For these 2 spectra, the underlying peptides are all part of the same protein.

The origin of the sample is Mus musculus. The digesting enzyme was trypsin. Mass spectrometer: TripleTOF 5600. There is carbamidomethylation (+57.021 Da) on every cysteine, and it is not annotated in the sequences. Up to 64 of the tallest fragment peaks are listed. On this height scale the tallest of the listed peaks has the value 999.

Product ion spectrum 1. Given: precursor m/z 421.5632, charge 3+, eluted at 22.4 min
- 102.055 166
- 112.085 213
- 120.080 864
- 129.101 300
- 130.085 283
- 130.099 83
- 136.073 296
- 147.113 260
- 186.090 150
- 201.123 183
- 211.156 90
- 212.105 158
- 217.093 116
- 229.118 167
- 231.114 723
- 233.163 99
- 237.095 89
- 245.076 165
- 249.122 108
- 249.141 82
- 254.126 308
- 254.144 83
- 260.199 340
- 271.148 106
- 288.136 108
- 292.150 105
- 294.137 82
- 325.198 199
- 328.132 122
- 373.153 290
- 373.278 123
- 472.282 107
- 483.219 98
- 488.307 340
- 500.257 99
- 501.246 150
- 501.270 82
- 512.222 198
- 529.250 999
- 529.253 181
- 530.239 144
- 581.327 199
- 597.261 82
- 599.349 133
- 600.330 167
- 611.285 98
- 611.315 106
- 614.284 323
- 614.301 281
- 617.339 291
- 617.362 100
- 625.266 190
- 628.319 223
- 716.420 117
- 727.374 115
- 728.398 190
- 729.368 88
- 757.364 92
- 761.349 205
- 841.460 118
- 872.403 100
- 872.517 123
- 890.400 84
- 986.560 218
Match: EFNRVEDIIK
Reliability: almost certain
Peak assignments: y1 (147.113), y2 (260.199), y3 (373.278), y4 (488.307), y6 (716.420), y7 (872.517), y8 (986.560), b7 (890.400), y1-H2O (129.101), y1-NH3 (130.085), y5-NH3 (600.330), b3-H2O (373.153), b4-H2O (529.250), b4-NH3 (530.239), b5-H2O (628.319), b6-H2O (757.364), a1 (102.055), a2 (249.122), VE-CO internal (201.123), VE internal (229.118), ED internal (245.076), NR internal (271.148), imm. R-NH3 (112.085), imm. F (120.080)

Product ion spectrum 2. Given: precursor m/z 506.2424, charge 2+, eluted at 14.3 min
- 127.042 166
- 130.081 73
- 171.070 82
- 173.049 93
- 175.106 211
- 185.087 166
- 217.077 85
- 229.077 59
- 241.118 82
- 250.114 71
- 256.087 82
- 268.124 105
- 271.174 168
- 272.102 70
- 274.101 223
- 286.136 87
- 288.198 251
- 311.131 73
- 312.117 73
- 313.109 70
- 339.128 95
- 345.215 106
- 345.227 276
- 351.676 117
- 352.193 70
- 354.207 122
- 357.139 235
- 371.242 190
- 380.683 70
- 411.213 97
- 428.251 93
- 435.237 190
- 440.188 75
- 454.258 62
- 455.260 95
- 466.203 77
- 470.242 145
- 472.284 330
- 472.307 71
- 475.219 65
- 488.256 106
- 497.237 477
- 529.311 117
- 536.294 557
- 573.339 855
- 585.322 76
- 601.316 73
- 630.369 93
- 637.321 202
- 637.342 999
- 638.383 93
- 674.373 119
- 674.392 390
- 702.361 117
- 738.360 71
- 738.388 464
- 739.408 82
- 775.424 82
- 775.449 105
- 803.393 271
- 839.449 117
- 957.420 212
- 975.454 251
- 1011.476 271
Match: GDTTTTM(ox)LR
Reliability: almost certain
Peak assignments: y2 (288.198), y3 (435.237), y4 (536.294), y5 (637.342), y6 (738.388), b3 (274.101), y2-NH3 (271.174), y3-CH4SO (371.242), y5-CH4SO (573.339), y7-H2O²⁺ (411.213), b4-H2O (357.139), precursor-H2O²⁺ (497.237), precursor (1011.476)

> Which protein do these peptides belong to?
Collagen alpha-1(XII) chain (Col12a1, Q60847).